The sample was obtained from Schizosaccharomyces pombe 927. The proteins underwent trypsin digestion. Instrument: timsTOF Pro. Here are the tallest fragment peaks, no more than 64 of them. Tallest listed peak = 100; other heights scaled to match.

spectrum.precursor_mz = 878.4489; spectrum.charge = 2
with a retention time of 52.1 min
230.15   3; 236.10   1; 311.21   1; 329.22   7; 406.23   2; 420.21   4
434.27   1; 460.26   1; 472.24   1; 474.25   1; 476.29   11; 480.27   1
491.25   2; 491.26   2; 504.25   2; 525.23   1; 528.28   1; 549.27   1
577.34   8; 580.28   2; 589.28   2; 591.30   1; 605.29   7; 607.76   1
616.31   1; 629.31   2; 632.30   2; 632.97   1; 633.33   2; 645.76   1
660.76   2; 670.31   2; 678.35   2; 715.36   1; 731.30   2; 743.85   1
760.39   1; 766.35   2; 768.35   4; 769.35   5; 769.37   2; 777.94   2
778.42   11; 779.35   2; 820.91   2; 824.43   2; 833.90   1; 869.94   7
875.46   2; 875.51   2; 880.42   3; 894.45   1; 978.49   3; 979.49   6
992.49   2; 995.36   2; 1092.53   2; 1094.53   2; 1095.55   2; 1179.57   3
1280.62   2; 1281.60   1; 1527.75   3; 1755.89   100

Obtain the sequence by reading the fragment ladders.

Precursor m/z 878.4489 at 2+ works out to 1754.883 Da neutral mass.

y ions read from the C-terminal end; the starting point is water plus a proton (19.018):
y 420.21: +401.19 = unidentified residues
y 491.25: +71.04 = A
y 605.29: +114.04 = N
y 768.35: +163.06 = Y
y 978.49: +210.14 = maybe L/I + P; order not shown
y 1092.53: +114.04 = N
y 1179.57: +87.04 = S
y 1280.62: +101.05 = T
Whole peptide (MH+) minus the last y ion: 475.27 = unidentified residues

b ladder as read from the N-terminus, with a proton (1.007) as the base:
b2 230.15: +229.14 = maybe K + T; order not shown
b3 329.22: +99.07 = V
b4 476.29: +147.07 = F
b5 577.34: +101.05 = T
b7 778.42: +201.08 = maybe N + S; order not shown
b8 875.46: +97.04 = P

Between the cleavages of b 875.46 and y 768.35, by the precursor mass: 113.09 = L/I

That gives [gap 229.14]VFTSNPLYNA[gap 401.19]; these steps do not settle the rest. Each L may be isoleucine.

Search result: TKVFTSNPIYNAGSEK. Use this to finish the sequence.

Gap 229.14 -> TK (229.143)
Gap 401.19 -> GSEK (401.191)
Its calculated mass is 1754.884 Da, and the precursor gives 1754.883.

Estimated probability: 99%
Assignments: 230.15 b2 | 311.21 b3-H2O | 329.22 b3 | 420.21 y4 | 476.29 b4 | 491.25 y5 | 577.34 b5 | 605.29 y6 | 616.31 PIYNAG internal | 632.30 y12-NH3++ | 633.33 b11++ | 760.39 b7-H2O | 768.35 y7 | 778.42 b7 | 869.94 precursor-NH3++ | 875.46 b8 | 978.49 y9 | 1092.53 y10 | 1179.57 y11 | 1280.62 y12 | 1755.89 precursor